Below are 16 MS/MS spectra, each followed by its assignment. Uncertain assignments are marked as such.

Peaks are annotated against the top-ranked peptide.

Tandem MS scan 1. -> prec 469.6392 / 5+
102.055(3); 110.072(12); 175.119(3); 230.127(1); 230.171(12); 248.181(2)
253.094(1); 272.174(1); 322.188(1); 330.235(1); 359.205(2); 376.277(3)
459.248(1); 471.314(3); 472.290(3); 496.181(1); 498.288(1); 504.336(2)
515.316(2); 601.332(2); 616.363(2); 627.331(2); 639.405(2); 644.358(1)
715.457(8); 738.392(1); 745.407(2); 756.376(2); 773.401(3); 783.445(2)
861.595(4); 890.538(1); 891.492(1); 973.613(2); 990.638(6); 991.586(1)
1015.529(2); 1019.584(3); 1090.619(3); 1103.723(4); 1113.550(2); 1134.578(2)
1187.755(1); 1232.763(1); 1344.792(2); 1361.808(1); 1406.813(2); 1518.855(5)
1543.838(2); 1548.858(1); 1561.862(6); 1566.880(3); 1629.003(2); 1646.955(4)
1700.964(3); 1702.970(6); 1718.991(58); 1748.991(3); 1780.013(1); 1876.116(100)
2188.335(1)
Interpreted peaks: nothing assigned
Ranked matches: no confident match

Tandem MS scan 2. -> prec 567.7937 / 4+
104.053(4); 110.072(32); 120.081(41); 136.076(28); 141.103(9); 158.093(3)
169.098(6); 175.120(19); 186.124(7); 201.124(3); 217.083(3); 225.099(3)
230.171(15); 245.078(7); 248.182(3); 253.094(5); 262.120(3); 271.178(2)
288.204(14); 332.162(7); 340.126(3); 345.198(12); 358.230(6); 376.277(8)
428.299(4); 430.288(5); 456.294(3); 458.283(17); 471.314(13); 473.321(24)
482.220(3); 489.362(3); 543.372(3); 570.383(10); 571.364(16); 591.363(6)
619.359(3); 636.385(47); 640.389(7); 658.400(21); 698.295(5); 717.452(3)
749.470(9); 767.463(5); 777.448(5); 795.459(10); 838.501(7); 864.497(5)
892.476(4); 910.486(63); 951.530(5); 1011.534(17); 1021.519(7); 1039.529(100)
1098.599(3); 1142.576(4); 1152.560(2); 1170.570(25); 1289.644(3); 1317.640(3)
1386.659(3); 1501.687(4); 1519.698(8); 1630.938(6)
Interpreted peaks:
376.277	y1
619.359	y3
892.476	y5
1021.519	y6
910.486	y14^2
1011.534	y16^2
104.053	M immonium
110.072	H immonium
230.171	cleaved tag
Ranked matches: {"[+42.0106]-M[+15.9949]GTTAPGPIHLLELC[+57.0215]DQK[+229.1629]": "long shot"}

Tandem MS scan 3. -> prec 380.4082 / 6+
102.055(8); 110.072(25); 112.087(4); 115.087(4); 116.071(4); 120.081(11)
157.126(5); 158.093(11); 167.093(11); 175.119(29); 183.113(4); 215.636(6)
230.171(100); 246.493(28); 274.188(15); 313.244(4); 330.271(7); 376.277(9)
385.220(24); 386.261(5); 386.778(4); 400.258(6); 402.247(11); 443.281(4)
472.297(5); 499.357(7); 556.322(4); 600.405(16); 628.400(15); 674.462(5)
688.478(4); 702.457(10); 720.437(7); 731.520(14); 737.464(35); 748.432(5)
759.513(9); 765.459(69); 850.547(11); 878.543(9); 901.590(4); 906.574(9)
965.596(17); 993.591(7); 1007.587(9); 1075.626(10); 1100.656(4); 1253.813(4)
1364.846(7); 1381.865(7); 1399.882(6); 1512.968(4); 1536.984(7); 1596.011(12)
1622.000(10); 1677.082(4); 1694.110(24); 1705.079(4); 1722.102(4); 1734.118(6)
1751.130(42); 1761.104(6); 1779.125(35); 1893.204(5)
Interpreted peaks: nothing assigned
Ranked matches: no confident match

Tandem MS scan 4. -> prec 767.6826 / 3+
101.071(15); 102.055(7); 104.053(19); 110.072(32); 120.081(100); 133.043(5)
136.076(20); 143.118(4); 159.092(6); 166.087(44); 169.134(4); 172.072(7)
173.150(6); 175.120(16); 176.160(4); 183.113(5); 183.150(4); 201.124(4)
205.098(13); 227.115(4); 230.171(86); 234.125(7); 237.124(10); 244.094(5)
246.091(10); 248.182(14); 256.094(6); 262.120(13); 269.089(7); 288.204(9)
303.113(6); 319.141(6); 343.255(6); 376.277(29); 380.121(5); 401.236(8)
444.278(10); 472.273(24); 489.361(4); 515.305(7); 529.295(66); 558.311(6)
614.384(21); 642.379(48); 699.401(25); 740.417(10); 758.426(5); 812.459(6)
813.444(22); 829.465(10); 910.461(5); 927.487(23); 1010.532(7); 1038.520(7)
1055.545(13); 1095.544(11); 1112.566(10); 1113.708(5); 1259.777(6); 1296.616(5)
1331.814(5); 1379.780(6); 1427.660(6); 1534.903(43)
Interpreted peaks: nothing assigned
Ranked matches: unassigned

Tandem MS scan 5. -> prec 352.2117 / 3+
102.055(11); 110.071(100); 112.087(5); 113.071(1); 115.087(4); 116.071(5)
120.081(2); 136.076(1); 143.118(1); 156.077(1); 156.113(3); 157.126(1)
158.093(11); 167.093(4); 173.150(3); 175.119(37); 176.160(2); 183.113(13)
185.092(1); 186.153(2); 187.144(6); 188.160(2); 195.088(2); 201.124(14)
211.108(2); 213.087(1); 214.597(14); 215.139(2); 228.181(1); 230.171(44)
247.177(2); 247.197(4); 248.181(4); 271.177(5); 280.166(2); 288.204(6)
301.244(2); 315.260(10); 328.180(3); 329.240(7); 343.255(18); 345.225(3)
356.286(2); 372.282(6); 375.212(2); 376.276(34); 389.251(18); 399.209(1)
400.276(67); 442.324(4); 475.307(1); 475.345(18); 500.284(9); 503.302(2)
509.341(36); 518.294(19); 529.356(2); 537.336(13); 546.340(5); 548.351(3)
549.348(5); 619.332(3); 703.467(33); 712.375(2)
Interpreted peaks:
175.119	y1
288.204	y2
389.251	y3
518.294	y4
328.180	y5^2
712.375	y6
343.255	b1
400.276	b2
537.336	b3
158.093	y1-NH3
271.177	y2-NH3
500.284	y4-H2O
375.212	b5-H2O^2
315.260	a1
372.282	a2
509.341	a3
167.093	internal GH-CO
187.144	internal TL-CO
195.088	internal GH
215.139	internal TL
102.055	E immonium
110.071	H immonium
112.087	R-NH3 immonium
230.171	cleaved tag
Ranked matches: {"[+229.1629]-LGHETLR": "very likely"}

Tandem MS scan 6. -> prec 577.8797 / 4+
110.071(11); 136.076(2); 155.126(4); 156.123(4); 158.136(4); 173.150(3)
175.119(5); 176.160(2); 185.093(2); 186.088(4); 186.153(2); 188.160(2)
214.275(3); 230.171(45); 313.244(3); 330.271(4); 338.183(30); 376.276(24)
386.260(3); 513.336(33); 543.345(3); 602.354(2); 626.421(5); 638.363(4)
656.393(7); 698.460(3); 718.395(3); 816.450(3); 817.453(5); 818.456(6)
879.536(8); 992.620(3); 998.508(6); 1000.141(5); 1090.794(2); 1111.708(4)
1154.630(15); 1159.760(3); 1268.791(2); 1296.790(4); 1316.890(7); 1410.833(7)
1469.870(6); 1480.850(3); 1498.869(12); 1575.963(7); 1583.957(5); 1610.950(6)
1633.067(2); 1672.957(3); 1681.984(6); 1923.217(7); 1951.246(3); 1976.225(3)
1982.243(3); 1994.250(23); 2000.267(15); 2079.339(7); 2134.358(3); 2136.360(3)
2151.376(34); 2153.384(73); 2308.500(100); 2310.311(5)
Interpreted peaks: nothing assigned
Ranked matches: unknown

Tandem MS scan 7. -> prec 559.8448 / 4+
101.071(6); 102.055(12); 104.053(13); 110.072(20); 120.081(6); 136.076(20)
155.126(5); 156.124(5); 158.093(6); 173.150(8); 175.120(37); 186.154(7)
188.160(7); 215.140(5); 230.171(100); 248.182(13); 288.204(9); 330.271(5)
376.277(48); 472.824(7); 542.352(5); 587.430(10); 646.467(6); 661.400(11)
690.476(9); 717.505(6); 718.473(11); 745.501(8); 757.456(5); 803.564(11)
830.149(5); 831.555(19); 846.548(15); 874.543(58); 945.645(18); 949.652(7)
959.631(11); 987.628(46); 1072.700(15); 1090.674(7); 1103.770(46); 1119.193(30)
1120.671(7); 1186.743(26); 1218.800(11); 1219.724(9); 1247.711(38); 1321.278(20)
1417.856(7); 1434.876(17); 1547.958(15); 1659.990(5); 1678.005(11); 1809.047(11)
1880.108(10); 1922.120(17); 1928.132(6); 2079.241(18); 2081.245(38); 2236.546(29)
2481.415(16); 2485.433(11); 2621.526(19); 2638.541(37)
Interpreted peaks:
376.277	y1
587.430	b1
718.473	b2
831.555	b3
472.824	b4^2
1072.700	b5
1186.743	b6
757.456	y4-NH3
690.476	a2
803.564	a3
101.071	Q immonium
104.053	M immonium
136.076	Y immonium
230.171	cleaved tag
Ranked matches: {"[+229.1629]-K[+229.1629]MLLQNYLQNRK[+229.1629]": "very likely"}

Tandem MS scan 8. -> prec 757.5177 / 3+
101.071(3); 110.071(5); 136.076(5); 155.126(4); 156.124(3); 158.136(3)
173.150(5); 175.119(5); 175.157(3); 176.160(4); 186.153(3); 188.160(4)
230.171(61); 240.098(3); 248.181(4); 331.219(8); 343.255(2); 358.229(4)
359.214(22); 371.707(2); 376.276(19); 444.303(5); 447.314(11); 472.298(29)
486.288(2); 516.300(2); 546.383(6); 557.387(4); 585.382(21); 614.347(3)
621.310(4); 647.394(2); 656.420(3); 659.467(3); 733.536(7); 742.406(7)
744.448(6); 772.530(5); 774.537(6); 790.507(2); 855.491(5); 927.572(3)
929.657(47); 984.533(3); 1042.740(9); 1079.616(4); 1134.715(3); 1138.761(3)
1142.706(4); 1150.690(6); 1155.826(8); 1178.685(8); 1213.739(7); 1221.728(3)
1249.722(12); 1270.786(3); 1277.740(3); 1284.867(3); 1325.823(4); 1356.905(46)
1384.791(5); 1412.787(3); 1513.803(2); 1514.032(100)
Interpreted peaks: nothing assigned
Ranked matches: not identified

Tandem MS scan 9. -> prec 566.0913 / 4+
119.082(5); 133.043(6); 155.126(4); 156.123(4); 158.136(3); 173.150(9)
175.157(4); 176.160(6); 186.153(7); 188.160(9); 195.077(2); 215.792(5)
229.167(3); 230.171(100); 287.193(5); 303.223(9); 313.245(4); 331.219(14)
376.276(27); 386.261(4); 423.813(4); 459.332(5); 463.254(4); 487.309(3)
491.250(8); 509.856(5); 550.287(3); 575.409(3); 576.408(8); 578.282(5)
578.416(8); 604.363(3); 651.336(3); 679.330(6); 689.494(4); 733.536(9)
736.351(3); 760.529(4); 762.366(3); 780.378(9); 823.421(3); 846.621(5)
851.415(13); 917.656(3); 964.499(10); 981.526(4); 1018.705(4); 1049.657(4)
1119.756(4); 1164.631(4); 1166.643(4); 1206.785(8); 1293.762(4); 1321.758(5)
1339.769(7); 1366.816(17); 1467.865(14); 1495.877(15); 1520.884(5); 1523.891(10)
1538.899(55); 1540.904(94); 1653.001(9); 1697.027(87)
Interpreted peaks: nothing assigned
Ranked matches: not identified

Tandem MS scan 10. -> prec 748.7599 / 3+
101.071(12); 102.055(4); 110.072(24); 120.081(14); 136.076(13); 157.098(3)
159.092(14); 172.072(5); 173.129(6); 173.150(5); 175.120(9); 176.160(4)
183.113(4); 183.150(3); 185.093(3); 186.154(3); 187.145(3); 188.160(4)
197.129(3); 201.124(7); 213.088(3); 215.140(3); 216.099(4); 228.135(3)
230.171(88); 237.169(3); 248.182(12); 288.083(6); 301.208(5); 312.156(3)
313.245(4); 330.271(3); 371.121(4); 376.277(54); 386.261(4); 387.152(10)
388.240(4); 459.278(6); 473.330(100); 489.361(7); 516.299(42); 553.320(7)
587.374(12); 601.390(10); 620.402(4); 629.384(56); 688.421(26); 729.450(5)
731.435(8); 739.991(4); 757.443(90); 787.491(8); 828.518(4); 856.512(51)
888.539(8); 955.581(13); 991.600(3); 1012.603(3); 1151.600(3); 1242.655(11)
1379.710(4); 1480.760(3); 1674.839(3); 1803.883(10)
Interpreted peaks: nothing assigned
Ranked matches: unknown

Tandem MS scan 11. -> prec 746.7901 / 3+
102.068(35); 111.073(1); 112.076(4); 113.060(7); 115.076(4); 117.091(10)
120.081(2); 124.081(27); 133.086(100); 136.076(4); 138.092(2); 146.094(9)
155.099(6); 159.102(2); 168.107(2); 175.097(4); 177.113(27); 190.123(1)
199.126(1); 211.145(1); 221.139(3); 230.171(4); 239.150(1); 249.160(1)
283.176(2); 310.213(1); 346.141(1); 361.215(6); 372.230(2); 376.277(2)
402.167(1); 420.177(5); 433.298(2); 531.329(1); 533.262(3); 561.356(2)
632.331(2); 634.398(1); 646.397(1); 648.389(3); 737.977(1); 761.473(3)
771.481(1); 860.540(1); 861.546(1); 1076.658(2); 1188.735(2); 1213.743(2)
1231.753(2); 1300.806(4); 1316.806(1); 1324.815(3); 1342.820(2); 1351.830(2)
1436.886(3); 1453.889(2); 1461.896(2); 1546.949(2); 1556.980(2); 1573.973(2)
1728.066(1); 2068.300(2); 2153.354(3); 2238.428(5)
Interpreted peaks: nothing assigned
Ranked matches: no peptide assigned

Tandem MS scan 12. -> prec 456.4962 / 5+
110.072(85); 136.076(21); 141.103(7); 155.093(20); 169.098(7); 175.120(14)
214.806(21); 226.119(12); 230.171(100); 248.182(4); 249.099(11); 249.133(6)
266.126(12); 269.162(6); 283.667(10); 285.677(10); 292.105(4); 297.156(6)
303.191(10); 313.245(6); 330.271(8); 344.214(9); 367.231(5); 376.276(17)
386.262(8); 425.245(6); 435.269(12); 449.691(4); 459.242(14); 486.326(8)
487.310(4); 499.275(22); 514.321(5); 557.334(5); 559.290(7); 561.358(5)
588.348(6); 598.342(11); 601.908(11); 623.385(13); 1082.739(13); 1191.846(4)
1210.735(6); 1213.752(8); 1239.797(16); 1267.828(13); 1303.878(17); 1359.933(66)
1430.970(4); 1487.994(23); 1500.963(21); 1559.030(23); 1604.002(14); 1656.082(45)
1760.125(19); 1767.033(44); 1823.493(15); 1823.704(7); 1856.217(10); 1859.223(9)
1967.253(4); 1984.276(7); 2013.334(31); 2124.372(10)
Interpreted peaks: nothing assigned
Ranked matches: unassigned

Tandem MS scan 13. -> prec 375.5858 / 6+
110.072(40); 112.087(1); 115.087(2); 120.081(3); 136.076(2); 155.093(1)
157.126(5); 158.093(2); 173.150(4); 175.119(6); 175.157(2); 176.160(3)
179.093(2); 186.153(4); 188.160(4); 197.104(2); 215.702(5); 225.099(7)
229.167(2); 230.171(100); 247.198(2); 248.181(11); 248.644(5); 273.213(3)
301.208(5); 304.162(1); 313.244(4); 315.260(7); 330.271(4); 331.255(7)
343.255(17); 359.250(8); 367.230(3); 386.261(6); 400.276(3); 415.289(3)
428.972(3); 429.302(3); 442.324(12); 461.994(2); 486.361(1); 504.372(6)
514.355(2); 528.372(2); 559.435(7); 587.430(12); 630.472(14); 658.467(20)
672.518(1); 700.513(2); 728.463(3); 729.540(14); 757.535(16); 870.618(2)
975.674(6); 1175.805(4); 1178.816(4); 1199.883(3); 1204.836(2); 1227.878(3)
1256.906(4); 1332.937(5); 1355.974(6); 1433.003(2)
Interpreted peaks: nothing assigned
Ranked matches: not identified

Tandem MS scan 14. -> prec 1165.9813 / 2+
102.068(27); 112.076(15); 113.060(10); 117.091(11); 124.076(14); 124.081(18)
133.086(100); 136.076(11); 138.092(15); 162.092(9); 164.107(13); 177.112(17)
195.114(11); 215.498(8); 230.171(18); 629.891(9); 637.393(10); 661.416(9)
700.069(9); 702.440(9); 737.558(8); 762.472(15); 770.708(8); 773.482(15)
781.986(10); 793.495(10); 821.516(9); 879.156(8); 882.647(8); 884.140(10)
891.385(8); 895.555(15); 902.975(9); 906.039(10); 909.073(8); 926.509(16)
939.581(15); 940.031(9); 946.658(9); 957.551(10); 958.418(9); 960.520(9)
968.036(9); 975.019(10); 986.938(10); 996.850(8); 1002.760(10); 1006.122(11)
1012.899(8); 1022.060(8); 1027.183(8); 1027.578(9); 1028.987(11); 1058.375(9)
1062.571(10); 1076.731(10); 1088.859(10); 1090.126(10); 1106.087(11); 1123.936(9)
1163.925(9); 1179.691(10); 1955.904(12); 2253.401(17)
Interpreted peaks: nothing assigned
Ranked matches: not identified

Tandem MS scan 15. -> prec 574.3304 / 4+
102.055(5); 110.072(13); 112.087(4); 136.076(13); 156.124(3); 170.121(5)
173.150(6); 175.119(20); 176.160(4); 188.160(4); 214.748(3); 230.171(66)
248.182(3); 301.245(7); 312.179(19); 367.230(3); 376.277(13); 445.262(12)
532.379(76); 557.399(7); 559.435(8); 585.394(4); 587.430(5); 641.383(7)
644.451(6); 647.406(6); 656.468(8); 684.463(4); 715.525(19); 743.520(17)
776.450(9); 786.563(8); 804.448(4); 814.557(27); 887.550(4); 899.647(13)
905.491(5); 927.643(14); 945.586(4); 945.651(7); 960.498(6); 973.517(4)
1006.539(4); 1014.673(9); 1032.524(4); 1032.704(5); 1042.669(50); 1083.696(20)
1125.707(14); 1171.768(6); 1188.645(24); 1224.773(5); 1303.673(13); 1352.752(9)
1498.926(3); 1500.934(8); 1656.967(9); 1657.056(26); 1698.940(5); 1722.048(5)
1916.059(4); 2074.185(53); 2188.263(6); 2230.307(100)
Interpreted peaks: nothing assigned
Ranked matches: no reliable match

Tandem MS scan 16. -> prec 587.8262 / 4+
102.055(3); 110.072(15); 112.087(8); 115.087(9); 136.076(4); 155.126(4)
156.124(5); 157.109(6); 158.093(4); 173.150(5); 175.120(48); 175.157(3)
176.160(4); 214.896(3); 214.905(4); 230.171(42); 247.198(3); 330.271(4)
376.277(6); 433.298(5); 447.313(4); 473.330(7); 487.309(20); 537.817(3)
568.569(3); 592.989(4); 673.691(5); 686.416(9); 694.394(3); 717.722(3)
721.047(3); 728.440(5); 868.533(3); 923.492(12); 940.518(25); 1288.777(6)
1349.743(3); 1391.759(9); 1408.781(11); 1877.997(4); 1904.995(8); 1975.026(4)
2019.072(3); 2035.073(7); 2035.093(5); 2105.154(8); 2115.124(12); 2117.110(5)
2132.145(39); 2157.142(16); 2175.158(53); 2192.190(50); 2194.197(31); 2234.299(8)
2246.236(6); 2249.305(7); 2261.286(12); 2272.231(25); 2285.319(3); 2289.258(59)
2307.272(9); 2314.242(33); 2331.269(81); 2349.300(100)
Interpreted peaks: nothing assigned
Ranked matches: no reliable match

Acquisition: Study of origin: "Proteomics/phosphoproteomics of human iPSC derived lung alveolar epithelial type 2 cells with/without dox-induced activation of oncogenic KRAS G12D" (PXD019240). The biological material was derived from Homo sapiens. Proteolysis was carried out with trypsin. The peptides were measured on Q Exactive HF-X. Charge deconvolution was applied to those fragments whose charge was readable.